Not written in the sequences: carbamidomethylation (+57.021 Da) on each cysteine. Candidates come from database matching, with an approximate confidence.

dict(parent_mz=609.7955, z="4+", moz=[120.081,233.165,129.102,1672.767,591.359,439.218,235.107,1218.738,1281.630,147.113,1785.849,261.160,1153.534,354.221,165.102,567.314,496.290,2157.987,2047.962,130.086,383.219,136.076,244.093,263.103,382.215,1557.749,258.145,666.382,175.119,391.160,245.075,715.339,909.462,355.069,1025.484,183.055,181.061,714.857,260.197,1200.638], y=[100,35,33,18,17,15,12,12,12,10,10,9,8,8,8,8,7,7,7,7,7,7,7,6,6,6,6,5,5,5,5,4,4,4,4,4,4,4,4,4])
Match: LFQDFLDEFKEDNEVKYEK 0.99
Mods: none
Intensity explained: 78%
From protein: DNA replication licensing factor MCM6 (LOC118270792, A0A2H1VSP1)
Protein positions: 24-42
Organism: Spodoptera frugiperda
Observed mass: 2435.153 Da
Interpreted peaks: 147.113 -> y1, 439.218 -> y3, 567.314 -> y4, 666.382 -> y5, 909.462 -> y7, 1153.534 -> y9, 1281.630 -> y10, 714.857 -> y11 2+, 1557.749 -> y12, 1672.767 -> y13, 1785.849 -> y14, 2047.962 -> y16, 261.160 -> b2, 129.102 -> y1-H2O, 130.086 -> y1-NH3, 258.145 -> y2-H2O, 2157.987 -> y17-H2O, 233.165 -> a2, 235.107 -> internal DF-CO, 244.093 -> internal QD, 245.075 -> internal DE, 263.103 -> internal DF, 391.160 -> internal FQD, 120.081 -> imm(F), 136.076 -> imm(Y)

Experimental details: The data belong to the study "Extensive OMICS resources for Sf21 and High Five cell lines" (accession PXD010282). Species listed for the study: Spodoptera frugiperda and Trichoplusia ni. Recorded for this sample: strain: Sf21; material: cells; extract: tryptic peptides, high pH reversed-phase prefractionated; method: MaxQuant Andromeda peak list, HCD FTMS. Digested with trypsin. Charge deconvolution was applied to those fragments whose charge was readable.